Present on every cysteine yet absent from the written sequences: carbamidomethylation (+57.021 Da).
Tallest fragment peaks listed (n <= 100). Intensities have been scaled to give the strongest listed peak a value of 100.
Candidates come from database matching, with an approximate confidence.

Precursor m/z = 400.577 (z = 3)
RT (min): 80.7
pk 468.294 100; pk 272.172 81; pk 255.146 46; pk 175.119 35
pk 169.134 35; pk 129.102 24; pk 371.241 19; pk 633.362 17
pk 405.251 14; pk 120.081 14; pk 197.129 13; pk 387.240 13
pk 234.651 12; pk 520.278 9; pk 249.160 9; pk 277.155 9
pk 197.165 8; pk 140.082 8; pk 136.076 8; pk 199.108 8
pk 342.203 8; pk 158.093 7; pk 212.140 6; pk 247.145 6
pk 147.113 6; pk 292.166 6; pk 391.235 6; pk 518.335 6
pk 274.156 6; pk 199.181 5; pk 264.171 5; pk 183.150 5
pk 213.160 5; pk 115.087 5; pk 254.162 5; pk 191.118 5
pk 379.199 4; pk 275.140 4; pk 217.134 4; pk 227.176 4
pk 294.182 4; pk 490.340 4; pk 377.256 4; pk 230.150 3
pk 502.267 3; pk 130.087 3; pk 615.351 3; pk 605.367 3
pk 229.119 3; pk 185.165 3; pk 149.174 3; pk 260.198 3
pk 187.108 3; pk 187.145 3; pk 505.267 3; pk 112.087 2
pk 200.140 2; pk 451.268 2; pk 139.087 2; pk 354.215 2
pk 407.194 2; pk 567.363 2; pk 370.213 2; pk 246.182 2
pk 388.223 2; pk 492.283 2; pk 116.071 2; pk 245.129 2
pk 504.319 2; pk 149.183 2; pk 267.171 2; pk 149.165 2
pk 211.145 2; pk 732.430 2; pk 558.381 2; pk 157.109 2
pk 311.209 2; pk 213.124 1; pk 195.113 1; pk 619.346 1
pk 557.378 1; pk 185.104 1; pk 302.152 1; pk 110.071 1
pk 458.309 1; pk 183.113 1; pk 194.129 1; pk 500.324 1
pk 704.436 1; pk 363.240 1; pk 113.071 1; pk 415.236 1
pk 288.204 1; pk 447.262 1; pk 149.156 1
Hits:
#1 KYLLDVPVPR - 99%
Mods: none
Monoisotopic mass: 1198.7074 Da
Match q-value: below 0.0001
Protein match: Beta-eliminating lyase (tnaA, D5RF17)
Species: Fusobacterium nucleatum
Observed mass: 1198.709 Da
Residues whose order the peaks leave open: K1-Y2
Annotated peaks: 112.087 = imm(R-NH3); 136.076 = imm(Y); 157.109 = y1-H2O; 158.093 = y1-NH3; 169.134 = int VP-CO; 175.119 = y1; 197.129 = int VP; 199.181 = int LL-CO; 227.176 = int LL; 229.119 = int LD; 234.651 = y4++; 249.160 = int YL-CO; 254.162 = y2-H2O; 255.146 = y2-NH3; 264.171 = a2; 272.172 = y2; 274.156 = b2-H2O; 275.140 = b2-NH3; 277.155 = int YL; 292.166 = b2; 294.182 = int PVP; 342.203 = int LLD; 354.215 = y3-NH3; 371.241 = y3; 377.256 = a3; 387.240 = b3-H2O; 388.223 = b3-NH3; 405.251 = b3; 451.268 = y4-NH3; 468.294 = y4; 490.340 = a4; 500.324 = b4-H2O; 505.267 = int YLLD; 518.335 = b4; 567.363 = y5; 605.367 = a5; 615.351 = b5-H2O; 633.362 = b5; 704.436 = a6; 732.430 = b6

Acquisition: Organism of origin: Fusobacterium nucleatum subsp. nucleatum ATCC 23726. Conditions of this sample: strain: ATCC 23726; material: cells; genome: NZ_CP028109.1. Enzymatic digestion was performed using trypsin. Fragment spectra were generated by HCD and measured on Orbitrap Fusion.